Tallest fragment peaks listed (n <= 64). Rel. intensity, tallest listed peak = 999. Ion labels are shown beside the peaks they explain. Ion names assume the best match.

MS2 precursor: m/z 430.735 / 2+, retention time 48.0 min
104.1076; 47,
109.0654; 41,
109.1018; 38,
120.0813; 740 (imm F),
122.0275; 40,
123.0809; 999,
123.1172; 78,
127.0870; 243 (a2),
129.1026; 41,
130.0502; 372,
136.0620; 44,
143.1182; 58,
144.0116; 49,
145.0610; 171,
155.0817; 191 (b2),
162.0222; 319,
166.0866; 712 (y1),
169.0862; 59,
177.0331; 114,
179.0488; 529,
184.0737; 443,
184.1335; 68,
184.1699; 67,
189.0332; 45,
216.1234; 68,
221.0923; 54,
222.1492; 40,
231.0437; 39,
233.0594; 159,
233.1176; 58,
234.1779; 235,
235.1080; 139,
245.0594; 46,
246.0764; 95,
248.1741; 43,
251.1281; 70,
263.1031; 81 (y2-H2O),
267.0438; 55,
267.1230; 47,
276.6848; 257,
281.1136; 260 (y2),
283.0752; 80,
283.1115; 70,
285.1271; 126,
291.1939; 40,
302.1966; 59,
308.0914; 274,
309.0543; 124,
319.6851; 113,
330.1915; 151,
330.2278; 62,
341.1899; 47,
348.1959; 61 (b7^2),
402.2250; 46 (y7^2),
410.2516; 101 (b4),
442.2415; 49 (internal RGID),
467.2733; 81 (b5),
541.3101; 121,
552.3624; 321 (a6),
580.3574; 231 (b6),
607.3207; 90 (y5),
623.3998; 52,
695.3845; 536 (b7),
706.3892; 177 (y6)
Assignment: GPVRGIDF (confidence 99%)
PTMs: none | Matched intensity: 38% | Bonds covered: 7 of 7 | From protein: Coatomer subunit alpha (Copa, Q8CIE6) | Protein positions: 52-59 | Observed mass: 859.455 Da

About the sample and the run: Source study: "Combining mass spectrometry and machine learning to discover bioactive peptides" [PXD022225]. This sample is of Mus musculus origin. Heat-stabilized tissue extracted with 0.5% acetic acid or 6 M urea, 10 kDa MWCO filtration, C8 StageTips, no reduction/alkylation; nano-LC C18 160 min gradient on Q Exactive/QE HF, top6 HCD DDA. The sample: material: liver; strain: C57BL/KS; genotype: Lepr db/+; health: lean control; time: age 15 weeks. Prep note: protease digestion skipped. Peptide fragmentation: HCD.